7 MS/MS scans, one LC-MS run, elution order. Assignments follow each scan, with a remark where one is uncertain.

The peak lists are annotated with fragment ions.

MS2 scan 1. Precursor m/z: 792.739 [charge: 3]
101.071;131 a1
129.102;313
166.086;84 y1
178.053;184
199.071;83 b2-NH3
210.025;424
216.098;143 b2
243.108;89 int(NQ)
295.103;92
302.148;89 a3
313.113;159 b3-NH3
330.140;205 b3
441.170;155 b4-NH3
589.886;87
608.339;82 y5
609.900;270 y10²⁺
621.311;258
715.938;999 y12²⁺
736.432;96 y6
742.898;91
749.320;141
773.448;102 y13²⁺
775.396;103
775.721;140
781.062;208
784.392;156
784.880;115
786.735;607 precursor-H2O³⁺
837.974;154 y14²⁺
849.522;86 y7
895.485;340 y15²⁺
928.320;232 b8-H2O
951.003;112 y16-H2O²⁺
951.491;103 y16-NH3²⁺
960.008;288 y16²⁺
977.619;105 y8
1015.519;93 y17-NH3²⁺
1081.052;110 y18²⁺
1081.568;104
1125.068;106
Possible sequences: {"QSNQEDEDPDIKKIKKVQSF": "99%"}
Formula: C102H166N28O37
Protein's organism: Homo sapiens
Order taken from the database: Q1-S2, P9-D10, I11-K12, K16-S19

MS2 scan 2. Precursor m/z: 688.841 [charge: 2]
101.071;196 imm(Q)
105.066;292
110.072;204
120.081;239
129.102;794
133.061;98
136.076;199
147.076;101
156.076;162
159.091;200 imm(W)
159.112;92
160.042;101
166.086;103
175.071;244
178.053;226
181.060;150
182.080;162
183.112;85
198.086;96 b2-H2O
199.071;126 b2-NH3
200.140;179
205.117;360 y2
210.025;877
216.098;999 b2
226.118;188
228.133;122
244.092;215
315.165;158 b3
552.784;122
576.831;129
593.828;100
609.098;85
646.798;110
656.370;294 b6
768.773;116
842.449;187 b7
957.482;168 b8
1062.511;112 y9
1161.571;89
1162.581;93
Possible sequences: {"SQVNKVWDQSSV": "99%"}
Formula: C59H93N17O21
Protein's organism: Homo sapiens
Order taken from the database: S1-Q2, N4-V6, Q9-S10, S11-V12

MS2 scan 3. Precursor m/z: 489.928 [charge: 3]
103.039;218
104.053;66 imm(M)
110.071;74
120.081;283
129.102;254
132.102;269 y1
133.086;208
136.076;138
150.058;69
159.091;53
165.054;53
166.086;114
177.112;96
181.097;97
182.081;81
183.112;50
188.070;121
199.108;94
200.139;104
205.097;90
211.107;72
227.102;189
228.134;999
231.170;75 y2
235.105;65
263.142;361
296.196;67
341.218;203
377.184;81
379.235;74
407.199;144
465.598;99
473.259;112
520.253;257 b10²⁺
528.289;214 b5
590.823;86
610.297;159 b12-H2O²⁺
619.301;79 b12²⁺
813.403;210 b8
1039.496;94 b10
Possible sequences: {"KRGADPGMPEPTVL": "90%"}
Formula: C63H106N18O20S
Protein's organism: Homo sapiens
Order taken from the database: K1-D5, P6-M8, P9-E10, P11-T12

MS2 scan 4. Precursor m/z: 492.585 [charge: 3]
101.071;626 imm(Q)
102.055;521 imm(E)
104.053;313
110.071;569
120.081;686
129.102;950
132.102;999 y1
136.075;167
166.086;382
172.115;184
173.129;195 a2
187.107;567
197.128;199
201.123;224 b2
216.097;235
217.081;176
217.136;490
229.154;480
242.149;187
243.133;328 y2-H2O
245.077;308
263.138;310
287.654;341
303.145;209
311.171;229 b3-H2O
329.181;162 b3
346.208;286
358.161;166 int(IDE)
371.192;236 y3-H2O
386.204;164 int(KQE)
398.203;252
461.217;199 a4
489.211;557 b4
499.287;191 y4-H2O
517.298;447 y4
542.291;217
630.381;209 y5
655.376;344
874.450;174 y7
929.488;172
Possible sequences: {"ISQC(cam)IDEIKQEL": "99%"}
Formula: C62H106N16O23S
Protein's organism: Homo sapiens
Order taken from the database: I1-S2, D6-E7, K9-E11

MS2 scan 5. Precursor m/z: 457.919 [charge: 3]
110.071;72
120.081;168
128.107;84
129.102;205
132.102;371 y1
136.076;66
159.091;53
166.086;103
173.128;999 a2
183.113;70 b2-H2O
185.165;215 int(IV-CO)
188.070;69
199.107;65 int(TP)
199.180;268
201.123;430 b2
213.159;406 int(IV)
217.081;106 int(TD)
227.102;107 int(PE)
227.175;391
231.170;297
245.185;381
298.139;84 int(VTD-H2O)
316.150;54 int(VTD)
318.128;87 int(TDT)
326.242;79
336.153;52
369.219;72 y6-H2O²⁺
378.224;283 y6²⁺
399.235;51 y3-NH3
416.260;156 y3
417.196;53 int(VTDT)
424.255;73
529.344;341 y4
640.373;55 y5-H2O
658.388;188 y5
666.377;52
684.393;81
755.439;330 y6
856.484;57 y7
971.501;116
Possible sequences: {"SIVTDTPELQRL": "99%"}
Formula: C59H102N16O21
Protein's organism: Homo sapiens
Order taken from the database: S1-I2, V3-D5, Q10-R11

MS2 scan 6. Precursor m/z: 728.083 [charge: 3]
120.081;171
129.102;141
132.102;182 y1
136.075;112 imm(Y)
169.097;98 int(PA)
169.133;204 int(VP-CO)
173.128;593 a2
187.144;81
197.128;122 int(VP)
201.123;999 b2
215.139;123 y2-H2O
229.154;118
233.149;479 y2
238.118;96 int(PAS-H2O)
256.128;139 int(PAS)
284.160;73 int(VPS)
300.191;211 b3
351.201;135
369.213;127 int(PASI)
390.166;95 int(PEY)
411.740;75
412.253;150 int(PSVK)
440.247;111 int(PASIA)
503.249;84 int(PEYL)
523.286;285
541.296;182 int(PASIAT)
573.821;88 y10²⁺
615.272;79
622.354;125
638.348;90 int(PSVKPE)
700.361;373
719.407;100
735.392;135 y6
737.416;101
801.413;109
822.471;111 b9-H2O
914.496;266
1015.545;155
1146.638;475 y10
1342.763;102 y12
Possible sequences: {"TVVPASIATPVPSVKPEYLTL": "65%", "PASIATPVPSVKPEYLTLLVS": "25%"}
Different peptides fit this precursor.

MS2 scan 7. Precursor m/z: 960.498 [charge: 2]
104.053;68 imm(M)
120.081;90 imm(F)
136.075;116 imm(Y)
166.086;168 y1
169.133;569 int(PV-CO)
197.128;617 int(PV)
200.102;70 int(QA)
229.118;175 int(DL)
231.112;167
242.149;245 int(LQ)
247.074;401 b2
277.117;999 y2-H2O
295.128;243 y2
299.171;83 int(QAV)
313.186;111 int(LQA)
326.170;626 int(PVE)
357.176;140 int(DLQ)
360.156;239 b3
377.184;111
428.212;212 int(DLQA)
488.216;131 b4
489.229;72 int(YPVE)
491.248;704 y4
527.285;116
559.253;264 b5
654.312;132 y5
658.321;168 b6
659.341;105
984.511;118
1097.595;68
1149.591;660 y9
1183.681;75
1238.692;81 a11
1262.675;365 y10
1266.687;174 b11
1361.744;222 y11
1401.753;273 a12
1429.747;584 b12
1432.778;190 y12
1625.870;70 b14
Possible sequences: {"MDLQAVLPRELYPVEF": "99%"}
Formula: C89H138N20O25S
Protein's organism: Homo sapiens
Order taken from the database: M1-D2, P8-L11, P13-V14

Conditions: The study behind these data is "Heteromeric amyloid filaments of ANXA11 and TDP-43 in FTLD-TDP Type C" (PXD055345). Source organism: Homo sapiens. Sample conditions: material: prefrontal cortex, sarkosyl-insoluble filament extract; clinical group: FTLD-TDP type C; extract: sarkosyl-insoluble, chymotrypsin digest; fraction: 2. Digestion was done with chymotrypsin. Setup: Q Exactive Plus, HCD.